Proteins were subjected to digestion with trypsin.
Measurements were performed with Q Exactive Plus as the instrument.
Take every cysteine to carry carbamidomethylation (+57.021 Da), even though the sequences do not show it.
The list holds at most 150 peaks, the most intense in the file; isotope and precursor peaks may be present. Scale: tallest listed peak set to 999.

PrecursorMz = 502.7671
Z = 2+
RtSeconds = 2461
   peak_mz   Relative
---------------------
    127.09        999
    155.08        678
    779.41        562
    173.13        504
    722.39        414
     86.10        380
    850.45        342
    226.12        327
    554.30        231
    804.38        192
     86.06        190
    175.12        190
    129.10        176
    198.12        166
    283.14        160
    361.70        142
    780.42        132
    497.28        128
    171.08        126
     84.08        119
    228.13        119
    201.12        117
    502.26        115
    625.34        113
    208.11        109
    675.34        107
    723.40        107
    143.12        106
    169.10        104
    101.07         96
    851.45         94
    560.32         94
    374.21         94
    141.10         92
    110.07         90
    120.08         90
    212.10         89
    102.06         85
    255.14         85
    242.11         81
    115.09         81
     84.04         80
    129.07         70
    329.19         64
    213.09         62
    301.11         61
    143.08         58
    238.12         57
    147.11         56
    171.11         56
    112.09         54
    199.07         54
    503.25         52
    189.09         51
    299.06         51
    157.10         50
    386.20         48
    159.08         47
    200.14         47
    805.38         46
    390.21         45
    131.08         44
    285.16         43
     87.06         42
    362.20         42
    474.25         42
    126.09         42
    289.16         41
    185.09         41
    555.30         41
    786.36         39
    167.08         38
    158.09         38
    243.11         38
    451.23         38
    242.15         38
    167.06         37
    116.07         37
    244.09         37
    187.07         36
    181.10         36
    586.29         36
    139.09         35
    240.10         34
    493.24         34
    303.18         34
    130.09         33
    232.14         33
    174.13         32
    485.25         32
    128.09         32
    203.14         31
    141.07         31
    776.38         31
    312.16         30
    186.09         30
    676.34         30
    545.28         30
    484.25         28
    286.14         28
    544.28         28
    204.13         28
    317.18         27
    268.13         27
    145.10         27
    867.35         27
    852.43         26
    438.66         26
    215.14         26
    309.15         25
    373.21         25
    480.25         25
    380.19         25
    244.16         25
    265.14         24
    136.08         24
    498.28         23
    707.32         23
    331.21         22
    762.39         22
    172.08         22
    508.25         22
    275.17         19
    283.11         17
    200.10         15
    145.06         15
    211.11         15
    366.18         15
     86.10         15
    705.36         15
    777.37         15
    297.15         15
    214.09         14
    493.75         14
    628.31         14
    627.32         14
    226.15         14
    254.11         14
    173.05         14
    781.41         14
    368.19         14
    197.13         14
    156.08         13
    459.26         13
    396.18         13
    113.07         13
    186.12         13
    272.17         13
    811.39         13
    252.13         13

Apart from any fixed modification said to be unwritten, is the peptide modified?
No modification to report.

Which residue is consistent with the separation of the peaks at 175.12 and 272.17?
The gap is 97.05, which matches proline (P), residue mass 97.05.

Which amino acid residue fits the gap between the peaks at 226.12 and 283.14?
The step is 57.02; glycine (G) has residue mass 57.02 and matches it.

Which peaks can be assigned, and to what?
101.07 = internal AG-CO | 112.09 = imm. R-NH3 | 127.09 = a2 | 128.09 = a2 M+1 | 129.07 = internal AG | 141.10 = internal PA-CO | 155.08 = b2 | 156.08 = b2 M+1 | 158.09 = y1-NH3 | 169.10 = internal PA | 175.12 = y1 | 198.12 = a3 | 208.11 = b3-H2O | 226.12 = b3 | 255.14 = y2-NH3 | 272.17 = y2 | 283.14 = b4 | 297.15 = internal AGPA | 329.19 = y3 | 361.70 = y8++ | 362.20 = y8++ M+1 | 380.19 = b5 | 390.21 = y9++ | 451.23 = b6 | 480.25 = y5-NH3 | 497.28 = y5 | 508.25 = b7 | 554.30 = y6 | 555.30 = y6 M+1 | 625.34 = y7 | 722.39 = y8 | 723.40 = y8 M+1 | 762.39 = y9-NH3 | 779.41 = y9 | 780.42 = y9 M+1 | 850.45 = y10 | 851.45 = y10 M+1

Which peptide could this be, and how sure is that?
GPAGPAGPAGPR
Match confidence: very strong, 99%

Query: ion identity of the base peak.
The peak at m/z 127.09 comes from a2, that is, the first 2 residues (GP), charge 1+, minus CO.

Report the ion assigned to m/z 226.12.
Peak m/z 226.12 -> b3: the first 3 residues (GPA), charge 1+.

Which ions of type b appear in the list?
b2, b3, b4, b5, b6 and b7.